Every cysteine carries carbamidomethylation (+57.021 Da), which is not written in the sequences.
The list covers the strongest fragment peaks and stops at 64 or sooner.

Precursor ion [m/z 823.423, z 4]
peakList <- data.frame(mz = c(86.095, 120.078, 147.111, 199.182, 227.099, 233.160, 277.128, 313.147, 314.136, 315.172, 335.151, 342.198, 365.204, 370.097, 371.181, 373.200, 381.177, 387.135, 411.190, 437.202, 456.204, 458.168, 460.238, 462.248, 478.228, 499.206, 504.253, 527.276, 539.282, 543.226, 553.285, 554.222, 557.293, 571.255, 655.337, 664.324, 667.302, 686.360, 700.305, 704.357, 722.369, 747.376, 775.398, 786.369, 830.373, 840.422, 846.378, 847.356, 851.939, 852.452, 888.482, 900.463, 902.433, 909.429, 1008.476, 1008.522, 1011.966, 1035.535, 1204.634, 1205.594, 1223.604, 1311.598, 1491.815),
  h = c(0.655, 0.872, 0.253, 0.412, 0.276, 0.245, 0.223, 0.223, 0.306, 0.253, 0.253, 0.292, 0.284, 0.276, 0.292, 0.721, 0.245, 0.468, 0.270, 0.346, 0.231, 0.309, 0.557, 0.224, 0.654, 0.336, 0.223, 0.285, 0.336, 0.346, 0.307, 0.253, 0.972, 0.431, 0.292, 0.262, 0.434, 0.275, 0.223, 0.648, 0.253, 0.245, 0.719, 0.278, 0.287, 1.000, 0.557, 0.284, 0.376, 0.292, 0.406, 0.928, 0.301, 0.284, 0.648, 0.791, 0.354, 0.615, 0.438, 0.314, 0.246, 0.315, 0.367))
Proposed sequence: ILDPNTGEPAPVLSSPPPADVSTFLAFPSPEK
Confidence in the match: 0.90
PTMs: none | Calculated monoisotopic mass: 3289.6758 Da | Intensity explained: 40% | Cleavages seen: 12 of 31 | Protein: Ran GTPase-activating protein 1 (RANGAP1, P46060) | Protein's organism: Homo sapiens
Assignments: 86.095 is Imm-L/I; 147.111 is y1+; 199.182 is a2+; 314.136 is SPE internal; 342.198 is b3+; 381.177 is PPAD internal; 460.238 is y4+; 478.228 is PPPAD internal; 539.282 is y5-H2O+; 557.293 is y5+; 686.360 is y6-H2O+; 704.357 is y6+; 775.398 is y7+; 840.422 is b8+; 851.939 is y16++; 888.482 is y8+; 900.463 is y17++; 1035.535 is y9+; 1204.634 is b12+

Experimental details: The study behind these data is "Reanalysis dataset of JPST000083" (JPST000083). The sample was sourced from Homo sapiens. Sample conditions: strain: 414C2 induced pluripotent stem cell line; material: cells. The enzyme used for digestion was trypsin. Instrument of acquisition: TripleTOF 5600.